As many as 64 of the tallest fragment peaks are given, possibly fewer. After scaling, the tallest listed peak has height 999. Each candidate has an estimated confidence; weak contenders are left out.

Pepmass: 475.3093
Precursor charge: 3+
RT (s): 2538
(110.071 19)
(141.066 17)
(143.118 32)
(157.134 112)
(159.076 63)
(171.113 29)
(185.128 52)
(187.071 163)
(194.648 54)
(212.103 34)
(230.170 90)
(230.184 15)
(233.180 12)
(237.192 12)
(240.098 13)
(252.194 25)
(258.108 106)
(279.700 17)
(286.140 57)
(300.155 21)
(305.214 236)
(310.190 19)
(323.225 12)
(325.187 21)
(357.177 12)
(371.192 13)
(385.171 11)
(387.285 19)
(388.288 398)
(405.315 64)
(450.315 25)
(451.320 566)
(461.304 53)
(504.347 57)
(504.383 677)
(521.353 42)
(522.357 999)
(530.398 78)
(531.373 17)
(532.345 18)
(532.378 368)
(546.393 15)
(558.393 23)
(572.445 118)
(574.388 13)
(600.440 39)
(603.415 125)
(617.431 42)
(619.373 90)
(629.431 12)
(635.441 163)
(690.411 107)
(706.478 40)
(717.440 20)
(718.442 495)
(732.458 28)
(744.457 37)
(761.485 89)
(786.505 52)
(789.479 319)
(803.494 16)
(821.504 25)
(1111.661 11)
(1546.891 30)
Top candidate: K[+304.2071]VADALAK[+304.2071] (good, 95%)
Modified residues: a TMTpro tag on K1 and a TMTpro tag on K8 | Formula: C52[13C]14H116N12[15N]4O17 | Mass error: +0.4 ppm | Share of listed intensity explained: 75% | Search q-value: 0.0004 | Observed mass: 1422.906 Da
Fragment matches: int VA-28 143.118 | int AL-28 157.134 | int AD-28 159.076 | int VA 171.113 | int AL 185.128 | int AD 187.071 | int ADA 258.108 | int VAD 286.140 | int DAL 300.155 | tag ion 305.214 | int VADA 357.177 | int ADAL 371.192 | a1 405.315 | y1 451.320 | y2-18 504.347 | a2 504.383 | y2 522.357 | b2 532.378 | b3 603.415 | y3-18 617.431 | y3 635.441 | y4 706.478 | b4 718.442 | a5 761.485 | b5 789.479 | y5-18 803.494 | y5 821.504

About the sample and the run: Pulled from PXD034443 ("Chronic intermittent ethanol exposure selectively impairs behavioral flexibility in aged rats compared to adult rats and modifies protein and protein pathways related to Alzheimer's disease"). Species sampled: Rattus norvegicus. The sample was digested using trypsin. Instrument for these spectra: Q Exactive HF.